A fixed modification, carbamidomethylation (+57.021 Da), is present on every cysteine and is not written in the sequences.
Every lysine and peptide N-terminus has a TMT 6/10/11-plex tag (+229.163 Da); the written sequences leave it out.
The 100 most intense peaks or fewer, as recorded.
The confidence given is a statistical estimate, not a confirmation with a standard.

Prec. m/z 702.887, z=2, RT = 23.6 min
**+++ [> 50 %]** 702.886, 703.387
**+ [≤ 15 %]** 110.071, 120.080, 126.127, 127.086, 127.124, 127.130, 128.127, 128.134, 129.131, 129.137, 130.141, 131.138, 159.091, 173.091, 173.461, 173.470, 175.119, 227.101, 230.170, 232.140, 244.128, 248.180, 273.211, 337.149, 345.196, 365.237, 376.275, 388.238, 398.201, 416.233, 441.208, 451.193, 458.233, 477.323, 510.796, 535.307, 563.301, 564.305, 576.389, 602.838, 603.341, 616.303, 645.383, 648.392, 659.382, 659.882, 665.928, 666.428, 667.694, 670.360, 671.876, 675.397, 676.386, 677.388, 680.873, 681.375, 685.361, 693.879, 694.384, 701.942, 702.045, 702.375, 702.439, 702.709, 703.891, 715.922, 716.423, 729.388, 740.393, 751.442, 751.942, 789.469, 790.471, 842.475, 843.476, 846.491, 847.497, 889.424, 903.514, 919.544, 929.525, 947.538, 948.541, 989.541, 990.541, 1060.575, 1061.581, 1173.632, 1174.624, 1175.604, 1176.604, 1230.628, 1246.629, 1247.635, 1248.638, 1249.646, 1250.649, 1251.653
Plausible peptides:
- DAFLIGTPEGR	very strong
Modifications: only the fixed ones; Molecular formula: C60[13C]4H102N15[15N]O19; Calculated mass: 1403.7612 Da; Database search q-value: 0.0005; Protein: N-acetyltransferase domain-containing protein (CTHT_0010460, G0S0L7); Location: 175-185; Neutral mass: 1403.759 Da; Order not shown by the fragments: P8-E9
What each peak is: 702.89 [prec++]; 703.39 [prec++ iso1]; 676.39 [b4+]; 232.14 [y2+]; 230.17 [whole tag]; 128.13 [tag reporter]; 1060.58 [y10+]; 129.14 [tag reporter]; 126.13 [tag reporter]; 127.13 [tag reporter]; 129.13 [tag reporter]; 128.13 [tag reporter]; 563.30 [b3+]; 130.14 [tag reporter]; 127.12 [tag reporter]; 345.20 [b1+]; 789.47 [b5+]; 947.54 [b7+]; 131.14 [tag reporter]; 846.49 [b6+]; 616.30 [y6+]; 729.39 [y7+]; 441.21 [y4-NH3+]; 416.23 [b2+]; 989.54 [y9+]; 693.88 [prec-H2O++]; 175.12 [y1+]; 1061.58 [y10+ iso1]; 703.89 [prec++ iso2]; 694.38 [prec-H2O++ iso1]; 842.48 [y8+]; 1173.63 [b9+]; 458.23 [y4+]; 948.54 [b7+ iso1]; 677.39 [b4+ iso1]; 990.54 [y9+ iso1]; 919.54 [a7+]; 790.47 [b5+ iso1]; 847.50 [b6+ iso1]; 648.39 [a4+]; 564.31 [b3+ iso1]; 929.53 [b7-H2O+]; 227.10 [internal PE]; 535.31 [a3+]; 120.08 [F immonium]; 843.48 [y8+ iso1]; 388.24 [a2+]

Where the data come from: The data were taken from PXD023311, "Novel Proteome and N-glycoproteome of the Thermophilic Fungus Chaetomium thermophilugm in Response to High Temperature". The origin of the sample is Thermochaetoides thermophila. Experimental condition: strain: CGMCC 3.17990; material: mycelium; medium: CCM medium; time: 3 days growth; temperature: 30, 50 and 55 °C mixed in one TMT set; fraction: 16. Proteins were cut into peptides with trypsin. Instrument: Q Exactive Plus; fragmentation: HCD.